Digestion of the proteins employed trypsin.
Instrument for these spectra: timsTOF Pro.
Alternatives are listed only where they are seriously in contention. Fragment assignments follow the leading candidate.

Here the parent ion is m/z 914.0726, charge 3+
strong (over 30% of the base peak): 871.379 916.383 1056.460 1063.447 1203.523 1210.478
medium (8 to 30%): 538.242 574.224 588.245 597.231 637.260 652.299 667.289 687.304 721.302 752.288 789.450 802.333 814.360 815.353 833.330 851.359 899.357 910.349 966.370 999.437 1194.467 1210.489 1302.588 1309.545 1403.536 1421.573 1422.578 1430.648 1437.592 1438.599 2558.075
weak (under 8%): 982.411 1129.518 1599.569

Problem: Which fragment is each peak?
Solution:
538.242: y4+
574.224: b5+
667.289: y5+
687.304: b6+
802.333: b7+
814.360: y6+
871.379: y7+
899.357: b8-NH3+
916.383: b8+
982.411: y8-NH3+
999.437: y8+
1056.460: y9+
1063.447: b9+
1203.523: y10+
1210.489: b10+
1302.588: y11+
1309.545: b11+
1421.573: b12-NH3+
1422.578: b12-NH3+ M+1
1438.599: b12+

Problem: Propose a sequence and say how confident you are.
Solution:
- VMNNDLDNFM(+15.99)VEVFGQGFEEDFK 0.90

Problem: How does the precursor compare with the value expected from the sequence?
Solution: By calculation the m/z is 914.0684, which means an error of +4.6 ppm.

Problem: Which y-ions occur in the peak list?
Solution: y4, y5, y6, y7, y8, y9, y10 and y11.

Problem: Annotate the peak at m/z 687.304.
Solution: The annotation at m/z 687.304 is b6+, which stands for the first 6 residues (VMNNDL), charge 1+.